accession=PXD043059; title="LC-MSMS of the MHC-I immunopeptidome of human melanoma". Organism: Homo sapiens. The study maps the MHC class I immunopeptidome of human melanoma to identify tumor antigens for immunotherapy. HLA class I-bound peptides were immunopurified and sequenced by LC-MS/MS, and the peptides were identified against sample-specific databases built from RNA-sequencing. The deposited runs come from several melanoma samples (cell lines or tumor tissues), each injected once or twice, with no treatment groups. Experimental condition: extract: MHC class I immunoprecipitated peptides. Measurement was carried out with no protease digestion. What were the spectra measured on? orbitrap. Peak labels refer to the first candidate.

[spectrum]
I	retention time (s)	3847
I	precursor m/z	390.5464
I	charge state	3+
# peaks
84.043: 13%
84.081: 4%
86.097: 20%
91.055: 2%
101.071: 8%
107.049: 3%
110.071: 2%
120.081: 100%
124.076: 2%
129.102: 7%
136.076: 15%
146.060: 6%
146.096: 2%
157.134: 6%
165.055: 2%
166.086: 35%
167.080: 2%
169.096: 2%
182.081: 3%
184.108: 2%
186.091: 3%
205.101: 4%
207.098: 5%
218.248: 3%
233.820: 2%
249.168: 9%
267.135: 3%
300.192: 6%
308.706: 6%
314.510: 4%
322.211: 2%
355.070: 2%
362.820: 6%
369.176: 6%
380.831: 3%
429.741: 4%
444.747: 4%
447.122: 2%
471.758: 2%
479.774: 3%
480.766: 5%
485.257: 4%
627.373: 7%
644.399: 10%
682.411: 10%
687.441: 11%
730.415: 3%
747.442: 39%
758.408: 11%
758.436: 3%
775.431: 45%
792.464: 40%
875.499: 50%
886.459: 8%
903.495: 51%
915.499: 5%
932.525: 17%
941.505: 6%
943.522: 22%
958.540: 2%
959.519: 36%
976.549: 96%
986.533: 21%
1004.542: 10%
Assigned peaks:
* 166.086 = y(1) +F
* 267.135 = y(2) +T
* 249.168 = b(4)(2+)
* 644.399 = b(5) +F
* 775.431 = b(6) +M
* 903.495 = b(7) +Q
* 1004.542 = b(8) +T
* 627.373 = b(5)-NH3
* 758.408 = b(6)-NH3
* 986.533 = b(8)-H2O
* 157.134 = a(2)
* 747.442 = a(6)
* 875.499 = a(7)
* 976.549 = a(8)
* 84.043 = Imm-Q-NH3
* 86.097 = Imm-L/I
* 101.071 = Imm-Q
* 120.081 = Imm-F
Match: ALRRFMQTF
ID confidence: 99%
Runners-up: none
Precursor mass error: -0.1 ppm; Bond coverage: 5 of 8; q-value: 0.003; Protein match: Ras GTPase-activating protein-binding protein 1 (G3BP1, Q13283); Residues: 104-112; Precursor neutral mass: 1168.617 Da; Order taken from the database: A1-R4